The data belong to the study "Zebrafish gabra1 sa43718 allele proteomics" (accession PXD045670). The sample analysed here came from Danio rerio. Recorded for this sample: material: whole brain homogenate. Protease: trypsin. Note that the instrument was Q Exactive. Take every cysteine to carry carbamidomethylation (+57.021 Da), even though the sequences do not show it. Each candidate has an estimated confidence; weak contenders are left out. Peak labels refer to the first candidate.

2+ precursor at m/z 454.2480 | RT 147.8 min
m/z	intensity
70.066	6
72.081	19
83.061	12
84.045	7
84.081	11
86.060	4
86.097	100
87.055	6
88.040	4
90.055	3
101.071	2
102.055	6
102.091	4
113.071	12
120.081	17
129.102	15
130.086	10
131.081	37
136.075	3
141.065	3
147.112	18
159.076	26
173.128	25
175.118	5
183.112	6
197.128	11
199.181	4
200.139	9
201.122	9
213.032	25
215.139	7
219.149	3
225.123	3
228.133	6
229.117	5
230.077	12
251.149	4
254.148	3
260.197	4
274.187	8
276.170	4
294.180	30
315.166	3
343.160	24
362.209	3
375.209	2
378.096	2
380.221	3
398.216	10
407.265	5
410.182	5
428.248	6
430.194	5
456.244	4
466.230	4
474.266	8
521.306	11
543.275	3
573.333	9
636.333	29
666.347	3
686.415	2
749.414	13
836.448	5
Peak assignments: {"immonium K-17": 84.081, "immonium L/I": 86.097, "immonium N": 87.055, "immonium D": 88.040, "immonium F": 120.081, "y1-18": 129.102, "y1-17": 130.086, "a2": 131.081, "b2-18": 141.065, "y1": 147.112, "b2": 159.076, "internal SL-28": 173.128, "internal SL-18": 183.112, "internal SL": 201.122, "internal LD": 229.117, "internal DN": 230.077, "b3-18": 254.148, "y2-18": 276.170, "y2": 294.180, "y6^2+": 375.209, "y3": 407.265, "internal SLDN": 430.194, "internal LDNI": 456.244, "y4": 521.306, "y5": 636.333, "y6": 749.414, "y7": 836.448}
Possible peptides:
- ASLDNIFK [confident, 99%]
PTMs: none
Formula: C41H66N10O13
Monoisotopic mass: 906.4811 Da
Precursor error: +0.4 ppm
Intensity explained: 62%
Bond coverage: 7 of 7
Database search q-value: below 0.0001
From protein: Protein S100 (icn2, A3FKT8)
Position in protein: 56-63
Organism: Danio rerio
Residues whose order the peaks leave open: none
Likely interfering peptide: NLDM[Oxidation]DAIVAEVR, 3+, precursor 454.56. Ions: y1 175.118, b2 228.133, y2 274.187, b3 343.160, y4 474.266, y5 573.333, y6 686.415